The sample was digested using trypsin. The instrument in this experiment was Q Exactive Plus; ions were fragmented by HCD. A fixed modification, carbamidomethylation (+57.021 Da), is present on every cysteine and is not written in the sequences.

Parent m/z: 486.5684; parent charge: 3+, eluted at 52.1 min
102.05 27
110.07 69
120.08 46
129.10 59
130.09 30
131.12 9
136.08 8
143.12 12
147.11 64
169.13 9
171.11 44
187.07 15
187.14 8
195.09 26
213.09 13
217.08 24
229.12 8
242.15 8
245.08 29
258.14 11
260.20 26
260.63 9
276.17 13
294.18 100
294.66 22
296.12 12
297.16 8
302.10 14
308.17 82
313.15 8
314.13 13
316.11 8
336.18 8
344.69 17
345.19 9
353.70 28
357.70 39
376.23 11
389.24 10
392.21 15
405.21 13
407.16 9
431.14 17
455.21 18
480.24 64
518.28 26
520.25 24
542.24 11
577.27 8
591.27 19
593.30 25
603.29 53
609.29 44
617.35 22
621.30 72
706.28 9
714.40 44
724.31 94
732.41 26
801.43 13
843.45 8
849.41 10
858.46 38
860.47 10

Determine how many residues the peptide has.
The peptide is 13 residues long.

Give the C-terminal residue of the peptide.
Lysine, written K.

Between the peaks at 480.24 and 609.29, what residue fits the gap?
Spacing 129.05 -> glutamine (Q) with deamidation, residue mass 129.04.

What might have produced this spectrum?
{"LGHPDTLN[Deamidated]Q[Deamidated]GEFK": 0.99}

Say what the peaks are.
y(2) 294.18 | y(6) 724.31 | b(3) 308.17 | b(6) 621.30 | Imm-H 110.07 | y(1) 147.11 | y(4) 480.24 | y(1)-H2O 129.10 | b(6)-H2O 603.29 | Imm-F 120.08 | b(2) 171.11 | y(5) 609.29 | y(1)-NH3 130.09 | int. N[Deamidated]Q[Deamidated] 245.08 | Imm-E 102.05 | int. GH 195.09 | a(6) 593.30 | b(5) 520.25 | int. DT 217.08 | y(5)-H2O 591.27 | int. N[Deamidated]Q[Deamidated]GE 431.14 | int. Q[Deamidated]G 187.07 | int. N[Deamidated]Q[Deamidated]G 302.10 | int. PDT 314.13 | y(3)-H2O 405.21 | y(2)-H2O 276.17 | int. PD 213.09 | a(2) 143.12 | int. PDT-H2O 296.12 | int. PDTLN[Deamidated] 542.24 | b(8) 849.41 | b(5)^2 260.63 | int. GHPD 407.16 | int. Q[Deamidated]GE 316.11 | int. LN[Deamidated] 229.12